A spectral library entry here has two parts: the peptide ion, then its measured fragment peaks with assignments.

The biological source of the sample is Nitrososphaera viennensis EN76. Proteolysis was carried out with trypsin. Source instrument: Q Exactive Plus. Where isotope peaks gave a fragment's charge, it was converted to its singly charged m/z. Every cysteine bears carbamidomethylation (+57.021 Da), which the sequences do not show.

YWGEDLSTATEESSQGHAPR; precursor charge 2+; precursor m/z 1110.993
159.091(13) imm. W
179.975(7)
191.081(20)
272.172(66) y2
302.099(8) internal-GED
322.156(42) a2
343.209(46) y3
350.151(49) b2
407.171(7) b3
480.270(10) y4
487.729(6)
488.176(13) internal-WGED
537.289(13) y5
651.237(18) b5
752.377(8) y7
764.323(9) b6
839.409(14) y8
968.451(10) y9
1097.499(43) y10
1198.537(100) y11
1269.584(74) y12
1370.631(83) y13
1457.653(69) y14
1539.938(8)
1571.732(16)
1685.759(18) y16
1871.839(30) y18
2220.984(81) precursor
Match confidence: firm, 99%

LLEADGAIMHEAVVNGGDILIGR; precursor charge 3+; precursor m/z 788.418
175.119(3) y1
199.180(100) a2
215.139(3) internal-LE-CO
227.175(50) b2
232.140(15) y2
243.134(8) internal-LE
244.093(4) internal-ADG
246.127(16)
260.087(3)
267.109(3) internal-HE
269.105(4) internal-MH
274.122(3)
283.140(3)
298.104(3) internal-EAD-H2O
314.171(3) internal-LEA
316.116(3) internal-EAD
331.125(3)
339.240(3)
345.224(10) y3
356.218(13) b3
398.150(3) internal-MHE
426.163(4)
444.170(4)
458.308(14) y4
485.344(10)
539.246(3)
557.255(4)
571.392(20) y5
681.464(7)
686.421(4) y6
710.331(4)
743.441(10) y7
800.463(30) y8
825.355(14)
896.395(4)
897.484(4) y9-NH3
914.505(53) y9
954.396(6)
995.469(4)
1013.573(39) y10
1024.532(3)
1025.428(8)
1026.444(3)
1106.496(3)
1112.645(15) y11
1124.499(6)
1125.541(6)
1126.083(4)
1183.682(28) y12
1223.573(3)
1251.603(9) b12
1312.723(23) y13
1350.675(10) b13
1449.775(32) y14
1451.758(3)
1580.821(11) y15
1693.906(3) y16
1821.961(19) y18
1936.997(16) y19
1991.010(4) y20-NH3
2008.032(30) y20
2083.002(4)
2119.054(18) y21-H2O
2137.071(52) y21
Match confidence: firm, 99%

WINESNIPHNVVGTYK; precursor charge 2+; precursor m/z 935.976
130.066(4)
131.921(1)
136.076(2) imm. Y
146.160(2)
147.113(6) y1
159.092(13) imm. W
187.088(1)
199.181(3)
200.144(2)
202.082(2) internal-SN
205.682(1)
216.098(3) internal-NE-CO
223.380(2)
226.081(2) internal-NE-H2O
235.121(1) internal-PH
244.094(11) internal-NE
255.150(9)
271.395(1)
272.175(45) a2
300.171(8) b2
310.177(8) y2
313.117(2) internal-NES-H2O
315.168(1) internal-SNI
331.125(2) internal-NES
349.164(2) internal-PHN
414.215(7) b3
427.162(2)
444.209(2) internal-INES
445.166(2)
448.232(7) internal-PHNV
450.234(3) y4-H2O
468.247(11) y4
475.842(1)
543.254(4) b4
547.300(8) internal-PHNVV
558.253(9)
567.318(6) y5
604.318(2) internal-PHNVVG
666.378(2) y6
726.326(3) b6-H2O
780.429(8) y7
857.411(2) b7
858.406(3)
868.428(2)
917.495(2) y8
996.530(3) y9-H2O
1014.537(100) y9
1127.628(3) y10
1241.666(3) y11
1328.693(13) y12
1453.608(4)
1457.737(4) y13
1571.794(8) y14
1572.782(10)
1626.719(2)
1870.957(10) precursor
Match confidence: firm, 99%

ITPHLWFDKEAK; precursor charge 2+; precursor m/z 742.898
105.397(1)
110.072(10) imm. H
129.102(23) y1-H2O
130.086(6) y1-NH3
142.123(8)
147.113(14) y1
166.061(18)
173.129(1)
187.144(23) a2
200.139(4) y2-H2O
207.124(13) internal-PH-CO
209.091(4)
215.138(14) b2
218.150(40) y2
223.156(2) internal-HL-CO
223.234(2)
228.463(1)
235.119(100) internal-PH
251.150(10) internal-HL
294.180(2) b3-H2O
299.062(4)
301.060(2)
307.175(2)
329.183(4) y3-H2O
347.193(7) y3
348.203(17) internal-PHL
408.147(1)
421.255(3) a4
431.243(2) b4-H2O
449.251(12) b4
475.287(24) y4
534.278(3) internal-PHLW
544.316(2)
559.789(1)
562.335(6) b5
578.304(2) y9-H2O(2+)
590.314(3) y5
592.302(1)
626.824(3) y10-H2O(2+)
677.353(2) y11-H2O(2+)
691.345(4)
706.317(3)
720.884(2)
733.888(1) precursor-H2O(2+)
736.416(2)
737.383(15) y6
796.371(12)
801.033(1)
875.528(2)
890.432(3)
905.435(2)
923.466(61) y7
1035.495(2)
1036.543(52) y8
1053.505(3)
1124.541(8)
1173.592(10)
1173.605(24) y9
1267.637(2) b10
1270.655(100) y10
Match confidence: firm, 99%